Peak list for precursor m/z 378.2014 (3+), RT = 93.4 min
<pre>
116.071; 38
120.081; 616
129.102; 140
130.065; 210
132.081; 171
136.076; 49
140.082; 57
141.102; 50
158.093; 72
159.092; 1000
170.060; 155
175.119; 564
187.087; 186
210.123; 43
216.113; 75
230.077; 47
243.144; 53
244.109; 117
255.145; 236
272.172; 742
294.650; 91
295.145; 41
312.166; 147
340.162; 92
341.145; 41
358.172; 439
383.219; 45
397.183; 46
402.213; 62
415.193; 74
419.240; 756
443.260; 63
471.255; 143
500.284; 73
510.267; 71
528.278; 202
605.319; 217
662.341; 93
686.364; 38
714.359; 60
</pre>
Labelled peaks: 159.092 [imm. W], 419.240 [y3], 272.172 [y2], 120.081 [imm. F], 175.119 [y1], 358.172 [b4], 255.145 [y2-NH3], 605.319 [y4], 528.278 [b6], 471.255 [b5], 244.109 [int GW], 662.341 [y5], 340.162 [b4-H2O], 294.650 [y4-NH3²⁺], 216.113 [int GW-CO], 500.284 [a6], 158.093 [y1-NH3], 510.267 [b6-H2O], 443.260 [a5], 402.213 [y3-NH3], 714.359 [b7], 243.144 [b3], 230.077 [int GGD], 210.123 [y3²⁺], 341.145 [b4-NH3], 686.364 [a7]
Candidate: KGGDLGWFPR, 99%
PTMs: none | Error: -0.1 ppm | Cleavages seen: 7 of 9 | Measured neutral mass: 1131.582 Da | Stretches of unproven order: K1-G3

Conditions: The protease here was trypsin. Mass spectrometer: Q Exactive.